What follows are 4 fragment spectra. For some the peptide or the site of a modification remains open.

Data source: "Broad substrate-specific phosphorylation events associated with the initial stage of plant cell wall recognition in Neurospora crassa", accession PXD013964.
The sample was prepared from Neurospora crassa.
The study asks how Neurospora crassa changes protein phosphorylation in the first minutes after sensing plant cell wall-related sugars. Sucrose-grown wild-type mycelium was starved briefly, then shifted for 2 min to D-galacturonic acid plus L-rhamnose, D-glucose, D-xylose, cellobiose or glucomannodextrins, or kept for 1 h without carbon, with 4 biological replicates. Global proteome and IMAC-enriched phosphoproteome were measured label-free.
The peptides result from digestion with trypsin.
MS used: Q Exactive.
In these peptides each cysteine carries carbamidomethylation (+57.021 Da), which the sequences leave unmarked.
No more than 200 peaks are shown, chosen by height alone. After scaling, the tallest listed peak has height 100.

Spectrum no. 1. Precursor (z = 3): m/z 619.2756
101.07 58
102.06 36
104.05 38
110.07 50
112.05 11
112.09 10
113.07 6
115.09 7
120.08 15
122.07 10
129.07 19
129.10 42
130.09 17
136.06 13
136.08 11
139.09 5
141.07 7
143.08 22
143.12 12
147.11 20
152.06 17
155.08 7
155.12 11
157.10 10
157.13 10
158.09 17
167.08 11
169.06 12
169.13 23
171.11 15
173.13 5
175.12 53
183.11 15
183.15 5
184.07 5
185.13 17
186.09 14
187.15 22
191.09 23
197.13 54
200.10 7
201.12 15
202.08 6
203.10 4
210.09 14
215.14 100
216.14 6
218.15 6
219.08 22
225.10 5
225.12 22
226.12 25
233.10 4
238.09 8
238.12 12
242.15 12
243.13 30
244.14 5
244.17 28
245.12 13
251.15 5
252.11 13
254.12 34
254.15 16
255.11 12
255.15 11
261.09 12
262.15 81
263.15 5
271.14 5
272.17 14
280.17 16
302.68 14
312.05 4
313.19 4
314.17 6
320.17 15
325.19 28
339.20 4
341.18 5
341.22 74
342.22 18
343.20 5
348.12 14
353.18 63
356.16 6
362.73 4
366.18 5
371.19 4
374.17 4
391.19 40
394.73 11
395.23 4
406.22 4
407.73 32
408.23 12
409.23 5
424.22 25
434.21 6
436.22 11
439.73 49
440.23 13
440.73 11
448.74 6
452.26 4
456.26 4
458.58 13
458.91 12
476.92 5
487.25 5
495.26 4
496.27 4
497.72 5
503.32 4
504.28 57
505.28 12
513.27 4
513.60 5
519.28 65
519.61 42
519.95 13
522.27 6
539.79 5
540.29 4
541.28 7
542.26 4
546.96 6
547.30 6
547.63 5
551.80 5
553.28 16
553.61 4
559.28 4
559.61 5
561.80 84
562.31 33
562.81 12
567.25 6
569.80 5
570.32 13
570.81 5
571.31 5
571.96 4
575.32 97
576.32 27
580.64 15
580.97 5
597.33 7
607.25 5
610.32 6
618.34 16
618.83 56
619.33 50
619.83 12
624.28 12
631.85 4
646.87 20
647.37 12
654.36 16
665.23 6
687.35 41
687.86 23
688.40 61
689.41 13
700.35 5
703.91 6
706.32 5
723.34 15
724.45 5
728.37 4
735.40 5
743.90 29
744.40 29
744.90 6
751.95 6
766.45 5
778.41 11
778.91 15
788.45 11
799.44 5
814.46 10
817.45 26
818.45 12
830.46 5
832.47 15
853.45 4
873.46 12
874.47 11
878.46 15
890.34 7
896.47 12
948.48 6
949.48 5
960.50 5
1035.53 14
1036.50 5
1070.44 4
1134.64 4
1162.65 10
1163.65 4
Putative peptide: S(ph)NTGPQGVSMEIALESR
Conf.: 0.75
Close rivals: SNT(ph)GPQGVSMEIALESR [0.15]
Positional isomers that this scan does not fully resolve.
Fragment assignments (top candidate): 175.12: y1, 262.15: y2, 391.19: y3, 504.28: y4, 575.32: y5, 688.40: y6, 817.45: y7, 948.48: y8, 1035.53: y9, 665.23: b6, 158.09: y1-NH3, 245.12: y2-NH3, 374.17: y3-NH3, 487.25: y4-NH3, 799.44: y7-H2O, 559.28: y10-NH3 2+, 700.35: y13-NH3 2+, 728.37: y14-H2O 2+, 184.07: b2-H3PO4, 567.25: b6-H3PO4, 624.28: b7-H3PO4, 723.34: b8-H3PO4, 890.34: b9-H2O, 314.17: int. EIA, 348.12: int. SME, 101.07: imm Q, 102.06: imm E, 104.05: imm M, 112.09: imm R-NH3, 263.15: y2 iso1, 505.28: y4 iso1, 576.32: y5 iso1, 689.41: y6 iso1, 818.45: y7 iso1, 949.48: y8 iso1

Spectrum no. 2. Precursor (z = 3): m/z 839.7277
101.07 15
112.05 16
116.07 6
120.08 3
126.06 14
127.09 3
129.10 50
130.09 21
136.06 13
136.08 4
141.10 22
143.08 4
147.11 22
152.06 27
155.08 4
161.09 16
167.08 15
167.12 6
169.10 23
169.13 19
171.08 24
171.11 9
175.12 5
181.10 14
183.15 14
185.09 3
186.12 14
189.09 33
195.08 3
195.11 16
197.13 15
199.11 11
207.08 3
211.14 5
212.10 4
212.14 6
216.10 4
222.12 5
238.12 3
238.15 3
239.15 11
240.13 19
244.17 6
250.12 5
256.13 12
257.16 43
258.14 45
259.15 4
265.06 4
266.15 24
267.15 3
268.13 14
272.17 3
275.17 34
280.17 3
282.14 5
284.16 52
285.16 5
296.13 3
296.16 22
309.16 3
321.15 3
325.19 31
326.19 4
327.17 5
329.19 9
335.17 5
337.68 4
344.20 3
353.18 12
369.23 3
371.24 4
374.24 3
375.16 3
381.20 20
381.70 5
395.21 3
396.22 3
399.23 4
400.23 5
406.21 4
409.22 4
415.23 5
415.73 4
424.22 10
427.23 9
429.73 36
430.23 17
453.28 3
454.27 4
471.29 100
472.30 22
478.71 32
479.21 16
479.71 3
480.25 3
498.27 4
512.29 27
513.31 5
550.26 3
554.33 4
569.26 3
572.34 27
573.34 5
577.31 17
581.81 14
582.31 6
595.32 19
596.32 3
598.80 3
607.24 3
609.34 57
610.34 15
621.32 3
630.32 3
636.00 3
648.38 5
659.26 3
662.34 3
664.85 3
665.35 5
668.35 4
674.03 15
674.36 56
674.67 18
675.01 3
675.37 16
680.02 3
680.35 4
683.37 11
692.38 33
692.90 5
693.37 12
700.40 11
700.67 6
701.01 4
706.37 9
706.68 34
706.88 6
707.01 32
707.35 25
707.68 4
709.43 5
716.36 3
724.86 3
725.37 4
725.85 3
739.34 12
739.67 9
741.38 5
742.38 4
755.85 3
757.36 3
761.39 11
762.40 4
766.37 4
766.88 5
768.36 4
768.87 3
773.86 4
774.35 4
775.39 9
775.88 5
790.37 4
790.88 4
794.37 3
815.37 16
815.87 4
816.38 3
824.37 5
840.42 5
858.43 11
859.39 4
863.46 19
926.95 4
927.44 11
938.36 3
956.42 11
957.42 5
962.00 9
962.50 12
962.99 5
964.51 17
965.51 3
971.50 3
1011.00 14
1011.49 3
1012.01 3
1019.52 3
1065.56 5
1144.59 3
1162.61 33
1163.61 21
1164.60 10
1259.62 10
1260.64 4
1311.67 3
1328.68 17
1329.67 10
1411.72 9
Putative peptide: TS(ph)LPPASAGKTPS(ph)PTTYQTPVQK
Conf.: 0.25
Close rivals: TSLPPASAGKT(ph)PS(ph)PTTYQTPVQK [0.25]; TS(ph)LPPASAGKT(ph)PSPTTYQTPVQK [0.15]; T(ph)SLPPASAGKTPS(ph)PTTYQTPVQK [0.10]
Positional isomers that this scan does not fully resolve.
Fragment assignments (top candidate): 147.11: y1, 275.17: y2, 374.24: y3, 471.29: y4, 572.34: y5, 700.40: y6, 863.46: y7, 964.51: y8, 1065.56: y9, 1162.61: y10, 581.81: y10 2+, 129.10: y1-H2O, 130.09: y1-NH3, 257.16: y2-H2O, 258.14: y2-NH3, 453.28: y4-H2O, 554.33: y5-H2O, 683.37: y6-NH3, 1144.59: y10-H2O, 1328.68: y12-H3PO4, 664.85: y12-H3PO4 2+, 755.85: y13-NH3 2+, 926.95: y17-H2O 2+, 927.44: y17-NH3 2+, 1011.49: y19-NH3 2+, 171.08: b2-H3PO4, 284.16: b3-H3PO4, 216.10: int. SAG, 238.12: int. PAS-H2O, 256.13: int. PAS, 266.15: int. PPA, 309.16: int. QTP-H2O, 325.19: int. PVQ, 327.17: int. QTP, 344.20: int. SAGK, 353.18: int. PPAS, 424.22: int. PPASA, 512.29: int. PASAGK, 101.07: imm Q, 136.08: imm Y, 259.15: y2-NH3 iso1, 285.16: b3-H3PO4 iso1, 326.19: int. PVQ iso1, 472.30: y4 iso1, 573.34: y5 iso1, 582.31: y10 2+ iso1, 965.51: y8 iso1, 1163.61: y10 iso1, 1329.67: y12-H3PO4 iso1

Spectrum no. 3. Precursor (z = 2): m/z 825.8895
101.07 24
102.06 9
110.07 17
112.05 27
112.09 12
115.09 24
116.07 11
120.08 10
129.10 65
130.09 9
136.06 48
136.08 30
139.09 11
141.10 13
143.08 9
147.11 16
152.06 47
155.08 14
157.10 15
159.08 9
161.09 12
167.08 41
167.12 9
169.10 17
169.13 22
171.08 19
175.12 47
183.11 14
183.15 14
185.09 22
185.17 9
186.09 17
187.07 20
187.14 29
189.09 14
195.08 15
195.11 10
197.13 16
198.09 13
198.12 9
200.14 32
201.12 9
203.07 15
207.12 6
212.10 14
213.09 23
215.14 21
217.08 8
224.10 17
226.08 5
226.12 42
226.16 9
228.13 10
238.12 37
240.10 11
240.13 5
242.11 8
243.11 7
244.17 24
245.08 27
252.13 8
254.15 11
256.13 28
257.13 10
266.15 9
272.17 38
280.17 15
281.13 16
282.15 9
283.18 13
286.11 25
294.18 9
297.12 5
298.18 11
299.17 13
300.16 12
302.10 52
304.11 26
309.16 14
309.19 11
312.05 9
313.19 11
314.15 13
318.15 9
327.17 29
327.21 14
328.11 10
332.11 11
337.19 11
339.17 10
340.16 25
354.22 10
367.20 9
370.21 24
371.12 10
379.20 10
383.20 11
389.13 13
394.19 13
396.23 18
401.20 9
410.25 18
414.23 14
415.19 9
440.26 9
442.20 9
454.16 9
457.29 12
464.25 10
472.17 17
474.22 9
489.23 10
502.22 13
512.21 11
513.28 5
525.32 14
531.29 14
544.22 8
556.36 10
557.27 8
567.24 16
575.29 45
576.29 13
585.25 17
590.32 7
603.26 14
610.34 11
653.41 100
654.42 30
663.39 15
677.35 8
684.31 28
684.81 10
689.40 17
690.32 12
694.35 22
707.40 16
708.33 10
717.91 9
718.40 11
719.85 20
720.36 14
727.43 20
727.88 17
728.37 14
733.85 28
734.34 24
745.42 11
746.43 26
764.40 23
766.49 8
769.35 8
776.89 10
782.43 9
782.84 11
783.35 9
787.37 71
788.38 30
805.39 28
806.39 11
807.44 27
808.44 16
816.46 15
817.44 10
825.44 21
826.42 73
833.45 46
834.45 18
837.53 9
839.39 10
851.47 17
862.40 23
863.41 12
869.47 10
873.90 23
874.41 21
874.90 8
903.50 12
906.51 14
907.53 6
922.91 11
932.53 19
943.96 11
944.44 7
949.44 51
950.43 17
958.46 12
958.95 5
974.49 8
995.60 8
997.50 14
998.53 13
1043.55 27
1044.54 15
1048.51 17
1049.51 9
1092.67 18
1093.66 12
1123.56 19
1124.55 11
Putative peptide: TSDEGLVSGPPVTS(ph)PK
Conf.: 0.75
Close rivals: TSDEGLVSGPPVT(ph)SPK [0.15]
Positional isomers that this scan does not fully resolve.
Fragment assignments (top candidate): 147.11: y1, 244.17: y2, 512.21: y4, 708.33: y6, 805.39: y7, 862.40: y8, 949.44: y9, 1048.51: y10, 189.09: b2, 304.11: b3, 603.26: b6, 129.10: y1-H2O, 130.09: y1-NH3, 226.16: y2-H2O, 313.19: y3-H3PO4, 414.23: y4-H3PO4, 690.32: y6-H2O, 707.40: y7-H3PO4, 787.37: y7-H2O, 851.47: y9-H3PO4, 171.08: b2-H2O, 286.11: b3-H2O, 472.17: b5-H2O, 585.25: b6-H2O, 684.31: b7-H2O, 161.09: a2, 776.89: parent-H3PO4 2+, 102.06: imm E, 788.38: y7-H2O iso1, 806.39: y7 iso1, 863.41: y8 iso1, 1049.51: y10 iso1

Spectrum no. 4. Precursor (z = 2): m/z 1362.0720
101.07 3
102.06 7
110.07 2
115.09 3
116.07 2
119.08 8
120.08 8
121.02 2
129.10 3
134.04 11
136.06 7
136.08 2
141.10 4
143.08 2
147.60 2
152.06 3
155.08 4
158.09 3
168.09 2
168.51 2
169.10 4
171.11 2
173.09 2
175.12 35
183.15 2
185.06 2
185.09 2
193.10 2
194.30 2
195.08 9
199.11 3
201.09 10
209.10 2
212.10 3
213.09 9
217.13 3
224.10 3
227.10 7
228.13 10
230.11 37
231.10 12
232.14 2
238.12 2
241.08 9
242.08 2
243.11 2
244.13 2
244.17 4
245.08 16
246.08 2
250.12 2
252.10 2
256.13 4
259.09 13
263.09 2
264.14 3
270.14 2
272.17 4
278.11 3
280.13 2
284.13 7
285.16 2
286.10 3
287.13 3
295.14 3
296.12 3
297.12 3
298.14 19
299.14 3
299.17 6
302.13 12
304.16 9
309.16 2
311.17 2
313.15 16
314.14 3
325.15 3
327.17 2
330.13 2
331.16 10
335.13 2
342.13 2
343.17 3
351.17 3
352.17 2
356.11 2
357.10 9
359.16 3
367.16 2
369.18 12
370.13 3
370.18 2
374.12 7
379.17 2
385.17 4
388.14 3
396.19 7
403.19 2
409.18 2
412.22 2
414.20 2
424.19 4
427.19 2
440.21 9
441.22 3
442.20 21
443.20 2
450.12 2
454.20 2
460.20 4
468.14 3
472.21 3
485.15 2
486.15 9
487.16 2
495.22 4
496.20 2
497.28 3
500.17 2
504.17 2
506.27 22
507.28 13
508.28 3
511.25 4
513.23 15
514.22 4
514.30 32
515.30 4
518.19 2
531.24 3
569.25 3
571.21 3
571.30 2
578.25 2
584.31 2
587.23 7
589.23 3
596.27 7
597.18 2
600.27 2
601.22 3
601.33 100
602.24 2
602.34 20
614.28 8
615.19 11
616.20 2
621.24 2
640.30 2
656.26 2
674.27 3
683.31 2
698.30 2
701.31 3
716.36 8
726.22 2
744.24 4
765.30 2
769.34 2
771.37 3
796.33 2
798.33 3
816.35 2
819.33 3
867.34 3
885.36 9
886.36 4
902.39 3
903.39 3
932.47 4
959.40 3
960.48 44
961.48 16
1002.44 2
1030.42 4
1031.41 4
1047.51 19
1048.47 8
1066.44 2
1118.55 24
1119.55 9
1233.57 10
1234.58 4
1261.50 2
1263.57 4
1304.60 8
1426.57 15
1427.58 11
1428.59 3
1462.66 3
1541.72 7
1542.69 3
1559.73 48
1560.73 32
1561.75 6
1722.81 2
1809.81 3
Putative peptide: TQTEATS(ph)DSYPGTADASPFDSPLER
Conf.: 0.40
Close rivals: TQTEAT(ph)SDSYPGTADASPFDSPLER [0.30]; TQTEATSDS(ph)YPGTADASPFDSPLER [0.25]
Positional isomers that this scan does not fully resolve.
Fragment assignments (top candidate): 175.12: y1, 304.16: y2, 514.30: y4, 601.33: y5, 716.36: y6, 960.48: y8, 1047.51: y9, 1118.55: y10, 1233.57: y11, 1304.60: y12, 1559.73: y15, 1722.81: y16, 1809.81: y17, 230.11: b2, 331.16: b3, 460.20: b4, 531.24: b5, 158.09: y1-NH3, 287.13: y2-NH3, 497.28: y4-NH3, 1541.72: y15-H2O, 1542.69: y15-NH3, 771.37: y15-H2O 2+, 212.10: b2-H2O, 213.09: b2-NH3, 313.15: b3-H2O, 314.14: b3-NH3, 442.20: b4-H2O, 513.23: b5-H2O, 614.28: b6-H2O, 701.31: b7-H3PO4, 1066.44: b10-H3PO4, 155.08: int. PG, 173.09: int. AT, 185.09: int. SP, 201.09: int. EA, 231.10: int. TE, 238.12: int. PGT-H2O, 256.13: int. PGT, 284.13: int. TEA-H2O, 302.13: int. TEA, 327.17: int. PGTA, 359.16: int. QTE, 101.07: imm Q, 102.06: imm E, 120.08: imm F, 136.08: imm Y, 443.20: b4-H2O iso1, 515.30: y4 iso1, 602.34: y5 iso1, 961.48: y8 iso1, 1119.55: y10 iso1, 1234.58: y11 iso1, 1560.73: y15 iso1